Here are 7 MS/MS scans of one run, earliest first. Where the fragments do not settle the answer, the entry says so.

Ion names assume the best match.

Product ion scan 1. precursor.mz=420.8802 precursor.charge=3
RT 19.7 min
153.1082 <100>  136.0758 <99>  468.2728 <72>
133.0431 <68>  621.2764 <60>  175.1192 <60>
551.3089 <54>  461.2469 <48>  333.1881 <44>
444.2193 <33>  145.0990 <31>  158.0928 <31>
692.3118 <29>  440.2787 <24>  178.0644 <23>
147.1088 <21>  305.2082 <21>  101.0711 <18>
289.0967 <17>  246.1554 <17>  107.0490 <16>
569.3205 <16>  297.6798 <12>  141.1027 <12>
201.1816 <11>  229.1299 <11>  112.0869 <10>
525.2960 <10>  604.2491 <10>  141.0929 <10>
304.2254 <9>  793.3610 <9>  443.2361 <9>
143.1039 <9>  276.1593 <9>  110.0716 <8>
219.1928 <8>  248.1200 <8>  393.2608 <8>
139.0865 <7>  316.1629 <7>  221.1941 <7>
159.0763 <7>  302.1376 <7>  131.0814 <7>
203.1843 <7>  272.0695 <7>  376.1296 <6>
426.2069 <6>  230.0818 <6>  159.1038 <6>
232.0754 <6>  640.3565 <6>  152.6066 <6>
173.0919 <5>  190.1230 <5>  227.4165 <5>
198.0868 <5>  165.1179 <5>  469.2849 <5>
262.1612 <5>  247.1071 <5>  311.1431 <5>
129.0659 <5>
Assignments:
136.0758  Y immonium
468.2728  b1
133.0431  C(cam) immonium
621.2764  y5
175.1192  y1
551.3089  b2-H2O
461.2469  y4
333.1881  y3
444.2193  y4-NH3
158.0928  y1-NH3
692.3118  y6
440.2787  a1
101.0711  Q immonium
289.0967  internal-C[Carbamidomethyl]Q
246.1554  y2
569.3205  b2
229.1299  y2-NH3
112.0869  R-NH3 immonium
604.2491  y5-NH3
793.3610  y7
443.2361  y4-H2O
316.1629  y3-NH3
159.0763  internal-SA
302.1376  y5-H2O²⁺
131.0814  internal-SA-CO
376.1296  internal-C[Carbamidomethyl]QS
232.0754  internal-AC[Carbamidomethyl]
640.3565  b3
173.0919  internal-TA
311.1431  y5²⁺
Matches:
* [iTRAQ8plex]-YTAC[Carbamidomethyl]QSAR, probability 0.99
Matched intensity: 66%

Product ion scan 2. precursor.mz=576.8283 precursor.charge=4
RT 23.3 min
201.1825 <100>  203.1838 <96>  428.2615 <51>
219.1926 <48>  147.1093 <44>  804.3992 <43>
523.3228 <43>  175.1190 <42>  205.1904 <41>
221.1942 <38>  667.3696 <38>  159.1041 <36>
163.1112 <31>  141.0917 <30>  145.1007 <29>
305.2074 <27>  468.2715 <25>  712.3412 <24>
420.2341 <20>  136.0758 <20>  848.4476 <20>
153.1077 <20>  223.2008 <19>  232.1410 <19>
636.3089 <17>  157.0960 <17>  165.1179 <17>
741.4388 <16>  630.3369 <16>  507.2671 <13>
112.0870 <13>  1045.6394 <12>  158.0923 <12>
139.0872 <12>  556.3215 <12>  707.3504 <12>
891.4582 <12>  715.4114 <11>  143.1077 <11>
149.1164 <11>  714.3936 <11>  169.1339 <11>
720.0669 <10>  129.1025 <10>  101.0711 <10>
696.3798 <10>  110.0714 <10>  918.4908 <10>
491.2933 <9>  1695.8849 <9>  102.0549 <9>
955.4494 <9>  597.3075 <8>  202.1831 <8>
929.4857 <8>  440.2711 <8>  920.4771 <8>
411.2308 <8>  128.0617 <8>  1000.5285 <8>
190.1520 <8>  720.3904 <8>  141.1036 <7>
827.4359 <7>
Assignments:
428.2615  y4
523.3228  y7²⁺
175.1190  y1
468.2715  b1
712.3412  b3
136.0758  Y immonium
232.1410  y2
630.3369  b5²⁺
112.0870  R-NH3 immonium
1045.6394  y7
158.0923  y1-NH3
556.3215  y5
101.0711  Q immonium
102.0549  E immonium
597.3075  b2
411.2308  y4-NH3
Matches:
* [iTRAQ8plex]-YEDK[iTRAQ8plex]DGK[iTRAQ8plex]QPVGR, probability 0.99
Matched intensity: 24%

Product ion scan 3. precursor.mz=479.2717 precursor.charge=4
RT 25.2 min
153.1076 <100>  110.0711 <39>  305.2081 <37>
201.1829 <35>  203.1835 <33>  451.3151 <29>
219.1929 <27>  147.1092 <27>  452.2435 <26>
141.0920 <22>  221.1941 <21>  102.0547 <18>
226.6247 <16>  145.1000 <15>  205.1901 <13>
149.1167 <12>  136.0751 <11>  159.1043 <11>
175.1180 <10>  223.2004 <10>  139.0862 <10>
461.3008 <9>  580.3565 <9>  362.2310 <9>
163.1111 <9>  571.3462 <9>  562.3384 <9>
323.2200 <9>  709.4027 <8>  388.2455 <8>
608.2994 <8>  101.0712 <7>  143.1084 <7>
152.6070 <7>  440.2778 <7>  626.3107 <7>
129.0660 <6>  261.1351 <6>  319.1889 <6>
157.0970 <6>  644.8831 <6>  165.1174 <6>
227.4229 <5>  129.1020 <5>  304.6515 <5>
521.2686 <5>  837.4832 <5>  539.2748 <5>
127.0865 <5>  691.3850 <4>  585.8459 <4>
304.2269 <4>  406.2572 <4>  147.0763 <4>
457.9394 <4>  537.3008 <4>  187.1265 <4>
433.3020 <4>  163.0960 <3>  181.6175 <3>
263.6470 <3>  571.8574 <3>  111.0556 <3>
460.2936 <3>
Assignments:
305.2081  whole tag
451.3151  y1
452.2435  b1
102.0547  E immonium
580.3565  y2
571.3462  y4²⁺
562.3384  y2-H2O
709.4027  y3
608.2994  b3-H2O
626.3107  b3
644.8831  y5²⁺
521.2686  b2-H2O
539.2748  b2
691.3850  y3-H2O
433.3020  y1-H2O
Matches:
* [iTRAQ8plex]-M[Oxidation]SSFK[iTRAQ8plex]EEK[iTRAQ8plex], probability 0.99
Matched intensity: 24%

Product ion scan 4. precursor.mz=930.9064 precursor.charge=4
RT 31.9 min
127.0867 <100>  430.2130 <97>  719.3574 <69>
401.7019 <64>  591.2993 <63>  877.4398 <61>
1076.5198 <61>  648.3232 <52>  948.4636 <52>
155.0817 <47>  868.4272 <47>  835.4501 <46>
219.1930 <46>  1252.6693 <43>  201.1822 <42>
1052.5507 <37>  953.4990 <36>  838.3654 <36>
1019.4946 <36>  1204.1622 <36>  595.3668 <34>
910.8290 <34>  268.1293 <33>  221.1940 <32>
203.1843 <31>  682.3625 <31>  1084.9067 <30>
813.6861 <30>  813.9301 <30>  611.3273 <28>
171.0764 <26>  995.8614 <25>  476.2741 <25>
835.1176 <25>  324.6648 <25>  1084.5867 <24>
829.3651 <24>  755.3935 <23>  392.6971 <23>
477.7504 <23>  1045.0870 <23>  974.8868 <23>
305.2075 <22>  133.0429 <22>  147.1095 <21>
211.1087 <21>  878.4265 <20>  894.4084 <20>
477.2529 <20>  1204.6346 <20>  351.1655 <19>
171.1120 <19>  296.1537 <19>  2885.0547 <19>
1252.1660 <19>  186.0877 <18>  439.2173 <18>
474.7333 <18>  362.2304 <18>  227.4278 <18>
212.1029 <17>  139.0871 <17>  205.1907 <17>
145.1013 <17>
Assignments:
953.4990  y6
838.3654  b5
595.3668  y3
755.3935  y4
477.7504  y6²⁺ iso1
133.0429  C(cam) immonium
878.4265  y14-H2O²⁺
477.2529  y6²⁺
Matches:
* [iTRAQ8plex]-NSC[Carbamidomethyl]GDGFC[Carbamidomethyl]SRPNMC[Carbamidomethyl]TC[Carbamidomethyl]SSGQISPTC[Carbamidomethyl]GSK[iTRAQ8plex], probability 0.60

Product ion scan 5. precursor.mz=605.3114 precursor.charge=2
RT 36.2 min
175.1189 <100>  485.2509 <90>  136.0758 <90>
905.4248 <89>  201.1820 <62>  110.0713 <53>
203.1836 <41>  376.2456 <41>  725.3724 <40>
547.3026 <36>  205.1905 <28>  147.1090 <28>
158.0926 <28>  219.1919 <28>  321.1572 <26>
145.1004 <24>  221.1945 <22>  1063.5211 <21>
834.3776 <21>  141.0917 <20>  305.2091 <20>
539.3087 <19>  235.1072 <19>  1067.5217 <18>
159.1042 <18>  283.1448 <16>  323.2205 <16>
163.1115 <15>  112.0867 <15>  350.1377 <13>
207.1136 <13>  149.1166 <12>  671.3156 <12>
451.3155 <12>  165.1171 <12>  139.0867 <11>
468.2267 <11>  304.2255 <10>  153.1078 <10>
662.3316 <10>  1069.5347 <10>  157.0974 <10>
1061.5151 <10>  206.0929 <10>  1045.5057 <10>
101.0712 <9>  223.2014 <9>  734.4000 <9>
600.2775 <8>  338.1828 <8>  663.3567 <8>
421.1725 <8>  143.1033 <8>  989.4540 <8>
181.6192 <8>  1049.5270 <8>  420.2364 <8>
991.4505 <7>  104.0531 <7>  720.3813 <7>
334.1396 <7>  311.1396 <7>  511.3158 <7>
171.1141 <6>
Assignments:
175.1189  y1
485.2509  y3
136.0758  Y immonium
376.2456  b1
725.3724  b4
158.0926  y1-NH3
321.1572  y2-NH3
834.3776  y6
539.3087  b2
112.0867  R-NH3 immonium
671.3156  y5
468.2267  y3-NH3
600.2775  y4
338.1828  y2
334.1396  internal-ADF
511.3158  a2
Matches:
* [iTRAQ8plex]-AYADFYR, probability 0.99
Matched intensity: 38%

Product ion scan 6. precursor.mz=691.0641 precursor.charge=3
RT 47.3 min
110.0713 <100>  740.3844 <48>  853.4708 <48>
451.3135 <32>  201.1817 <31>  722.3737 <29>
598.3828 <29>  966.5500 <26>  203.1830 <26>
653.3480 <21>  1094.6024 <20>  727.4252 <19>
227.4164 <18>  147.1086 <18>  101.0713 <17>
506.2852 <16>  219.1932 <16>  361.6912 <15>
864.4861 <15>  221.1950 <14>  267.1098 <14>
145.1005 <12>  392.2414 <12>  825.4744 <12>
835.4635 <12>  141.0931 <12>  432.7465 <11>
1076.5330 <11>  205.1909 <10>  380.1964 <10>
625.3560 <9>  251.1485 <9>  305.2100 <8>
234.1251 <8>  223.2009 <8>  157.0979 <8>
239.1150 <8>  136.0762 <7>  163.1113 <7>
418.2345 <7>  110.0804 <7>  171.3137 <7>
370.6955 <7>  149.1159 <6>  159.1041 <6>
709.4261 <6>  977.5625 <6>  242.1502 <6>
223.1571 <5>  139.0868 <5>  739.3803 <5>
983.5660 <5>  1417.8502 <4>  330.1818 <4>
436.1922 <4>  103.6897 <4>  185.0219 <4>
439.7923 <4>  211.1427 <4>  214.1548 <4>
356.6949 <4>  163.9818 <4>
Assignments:
110.0713  H immonium
740.3844  b4
853.4708  b5
451.3135  y1
722.3737  b4-H2O
598.3828  y2
966.5500  b6
653.3480  b3
1094.6024  b7
727.4252  y3
101.0713  Q immonium
506.2852  b2
864.4861  y4
392.2414  b1
825.4744  a5
835.4635  b5-H2O
432.7465  y4²⁺
625.3560  a3
251.1485  internal-LH
305.2100  whole tag
709.4261  y3-H2O
977.5625  y5
242.1502  internal-LQ
214.1548  internal-LQ-CO
Matches:
* [iTRAQ8plex]-SNFSILQLHEFK[iTRAQ8plex], probability 0.99
Matched intensity: 60%

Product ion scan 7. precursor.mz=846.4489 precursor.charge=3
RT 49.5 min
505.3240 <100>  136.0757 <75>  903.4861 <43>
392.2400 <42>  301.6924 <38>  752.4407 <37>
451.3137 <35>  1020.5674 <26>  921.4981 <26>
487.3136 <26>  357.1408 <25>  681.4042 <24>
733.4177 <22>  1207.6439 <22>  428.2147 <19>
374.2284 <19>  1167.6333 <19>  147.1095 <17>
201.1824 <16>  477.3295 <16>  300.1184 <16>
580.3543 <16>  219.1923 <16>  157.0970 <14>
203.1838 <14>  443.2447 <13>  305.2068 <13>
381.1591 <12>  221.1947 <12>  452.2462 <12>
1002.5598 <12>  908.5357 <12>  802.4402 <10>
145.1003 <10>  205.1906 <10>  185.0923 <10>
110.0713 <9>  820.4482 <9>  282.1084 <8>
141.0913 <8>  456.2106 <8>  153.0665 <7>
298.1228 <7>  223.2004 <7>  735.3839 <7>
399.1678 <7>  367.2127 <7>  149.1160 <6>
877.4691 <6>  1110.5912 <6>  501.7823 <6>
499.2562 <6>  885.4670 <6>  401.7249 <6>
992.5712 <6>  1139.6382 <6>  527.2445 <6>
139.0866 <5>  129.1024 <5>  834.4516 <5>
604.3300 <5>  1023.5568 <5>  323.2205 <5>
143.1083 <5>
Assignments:
505.3240  b2
136.0757  Y immonium
903.4861  b6-H2O
392.2400  b1
752.4407  y4
451.3137  y1
1020.5674  b7
921.4981  b6
487.3136  b2-H2O
357.1408  internal-PSDG
681.4042  y3
733.4177  b4
1207.6439  y9
1167.6333  b8
477.3295  a2
300.1184  internal-PSD
580.3543  y2
157.0970  internal-GV
1002.5598  b7-H2O
908.5357  y6
802.4402  b5-H2O
185.0923  internal-PS
820.4482  b5
282.1084  internal-PSD-H2O
1110.5912  y8
992.5712  a7
1139.6382  a8
527.2445  internal-PSDGVA
129.1024  internal-GV-CO
604.3300  y9²⁺
1023.5568  y7
Matches:
* [iTRAQ8plex]-SIPMSTVFYPSDGVATEK[iTRAQ8plex], probability 0.99
Matched intensity: 66%

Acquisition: Sample species: Capra hircus. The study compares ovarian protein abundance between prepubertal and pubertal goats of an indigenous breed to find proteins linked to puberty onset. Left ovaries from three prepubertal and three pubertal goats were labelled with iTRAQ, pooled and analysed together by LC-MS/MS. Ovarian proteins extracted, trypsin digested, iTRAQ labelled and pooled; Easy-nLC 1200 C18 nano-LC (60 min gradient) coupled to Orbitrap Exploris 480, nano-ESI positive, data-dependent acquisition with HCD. Sample details: strain: Anhui white goat; material: ovary; itraq mix: prepubertal and pubertal ovaries. Proteolysis: trypsin.